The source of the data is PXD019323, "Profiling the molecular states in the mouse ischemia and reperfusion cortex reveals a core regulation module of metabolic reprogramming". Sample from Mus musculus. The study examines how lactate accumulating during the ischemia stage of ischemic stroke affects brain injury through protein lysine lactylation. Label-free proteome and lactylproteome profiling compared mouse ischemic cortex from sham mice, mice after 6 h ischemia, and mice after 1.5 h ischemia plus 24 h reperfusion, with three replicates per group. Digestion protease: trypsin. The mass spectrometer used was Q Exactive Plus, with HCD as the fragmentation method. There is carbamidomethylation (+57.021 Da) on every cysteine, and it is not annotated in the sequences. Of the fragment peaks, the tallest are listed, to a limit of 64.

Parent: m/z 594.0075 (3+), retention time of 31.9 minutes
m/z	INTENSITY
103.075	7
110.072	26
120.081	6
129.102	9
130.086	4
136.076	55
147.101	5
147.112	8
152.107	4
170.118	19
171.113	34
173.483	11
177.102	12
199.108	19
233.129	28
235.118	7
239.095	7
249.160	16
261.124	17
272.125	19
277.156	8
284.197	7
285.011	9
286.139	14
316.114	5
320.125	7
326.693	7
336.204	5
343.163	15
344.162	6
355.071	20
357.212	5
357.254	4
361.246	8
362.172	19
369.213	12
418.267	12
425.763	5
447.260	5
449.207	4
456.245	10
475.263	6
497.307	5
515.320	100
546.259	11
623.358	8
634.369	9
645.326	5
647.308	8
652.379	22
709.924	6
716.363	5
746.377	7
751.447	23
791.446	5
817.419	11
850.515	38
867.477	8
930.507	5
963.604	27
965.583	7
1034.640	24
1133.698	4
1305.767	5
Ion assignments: 147.112 [y1 +K]; 361.246 [y2 +K(hib)]; 418.267 [y3 +G]; 515.320 [y4 +P]; 652.379 [y5 +H]; 326.693 [y5 2+]; 751.447 [y6 +V]; 850.515 [y7 +V]; 425.763 [y7 2+]; 963.604 [y8 +I]; 1034.640 [y9 +A]; 1133.698 [y10 +V]; 1305.767 [y12 +GD]; 709.924 [y13 2+ +L]; 791.446 [y14 2+ +Y]; 199.108 [b2 +TP]; 362.172 [b3 +Y]; 475.263 [b4 +L]; 647.308 [b6 +GD]; 746.377 [b7 +V]; 817.419 [b8 +A]; 930.507 [b9 +I]; 129.102 [y1-H2O]; 130.086 [y1-NH3]; 497.307 [y4-H2O]; 344.162 [b3-H2O]; 171.113 [a2]; 447.260 [a4]; 233.129 [int(PY-CO)]; 235.118 [int(HP)]; 249.160 [int(YL-CO)]; 261.124 [int(PY)]; 272.125 [int(GDV)]; 277.156 [int(YL)]; 284.197 [int(VAI)]; 286.139 [int(LGD)]; 336.204 [int(VVH)]; 343.163 [int(GDVA)]; 369.213 [int(PGK(hib))]; 449.207 [int(YLGD)]; 546.259 [int(PYLGD)]; 645.326 [int(PYLGDV)]; 110.072 [imm H]; 136.076 [imm Y]
ID: TPYLGDVAIVVHPGK(hib)K
Est. probability: 90%
Alternatives: none close
PTMs: hydroxyisobutyrylation on K15
Theoretical neutral mass: 1778.9931 Da
Precursor mass error: +4.3 ppm
Bond coverage: 13 of 15
Species: Mus musculus
Measured neutral mass: 1779.001 Da